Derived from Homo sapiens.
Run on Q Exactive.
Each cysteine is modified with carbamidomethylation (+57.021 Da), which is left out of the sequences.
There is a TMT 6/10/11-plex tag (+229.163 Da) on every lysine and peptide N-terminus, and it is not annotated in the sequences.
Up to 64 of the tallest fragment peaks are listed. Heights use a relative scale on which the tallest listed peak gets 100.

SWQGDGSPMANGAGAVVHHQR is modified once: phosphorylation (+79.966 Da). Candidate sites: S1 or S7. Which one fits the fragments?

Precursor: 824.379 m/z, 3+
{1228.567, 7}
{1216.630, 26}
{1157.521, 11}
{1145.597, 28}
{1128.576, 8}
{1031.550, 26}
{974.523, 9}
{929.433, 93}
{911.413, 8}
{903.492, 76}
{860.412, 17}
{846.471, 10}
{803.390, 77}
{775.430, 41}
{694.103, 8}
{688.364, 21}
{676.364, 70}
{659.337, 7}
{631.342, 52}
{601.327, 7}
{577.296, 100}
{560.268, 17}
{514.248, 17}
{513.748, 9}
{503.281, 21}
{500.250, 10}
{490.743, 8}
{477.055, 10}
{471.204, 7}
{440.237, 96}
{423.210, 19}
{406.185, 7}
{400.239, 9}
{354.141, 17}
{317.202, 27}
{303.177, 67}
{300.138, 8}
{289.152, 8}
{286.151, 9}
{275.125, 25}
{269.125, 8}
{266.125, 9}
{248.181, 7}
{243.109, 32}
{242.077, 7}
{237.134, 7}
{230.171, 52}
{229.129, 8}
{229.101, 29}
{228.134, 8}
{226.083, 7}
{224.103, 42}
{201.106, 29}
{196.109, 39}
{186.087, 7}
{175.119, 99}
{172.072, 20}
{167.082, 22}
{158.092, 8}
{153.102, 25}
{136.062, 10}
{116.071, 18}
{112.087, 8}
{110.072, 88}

Take b(1) at 317.202, b(3) at 631.342 and b(5) at 803.390: this evidence fits S7 and not S1. Assigned site S7: SWQGDGS[Phospho]PMANGAGAVVHHQR.

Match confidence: confident
Peak assignments: 577.296 [y(4)], 175.119 [y(1)], 440.237 [y(3)], 929.433 [b(7)-H3PO4], 110.072 [imm H], 803.390 [b(5)], 903.492 [y(8)], 676.364 [y(5)], 303.177 [y(2)], 631.342 [b(3)], 230.171 [whole tag], 775.430 [y(6)], 243.109 [internal ANG], 201.106 [internal PM-CO], 229.101 [internal PM], 1145.597 [y(11)], 317.202 [b(1)], 1031.550 [y(10)], 1216.630 [y(12)], 275.125 [internal HH], 688.364 [b(4)], 503.281 [b(2)], 172.072 [internal NG], 423.210 [y(3)-NH3], 860.412 [b(6)], 560.268 [y(4)-NH3], 1157.521 [b(9)-H3PO4], 846.471 [y(7)], 974.523 [y(9)], 266.125 [internal HQ], 286.151 [y(2)-NH3], 158.092 [y(1)-NH3], 300.138 [internal PMA], 228.134 [internal GAV], 112.087 [imm R-NH3], 1128.576 [y(11)-NH3], 289.152 [y(4)++], 1228.567 [b(10)-H3PO4], 237.134 [internal VH], 471.204 [internal PMANG], 659.337 [y(5)-NH3], 186.087 [internal QG]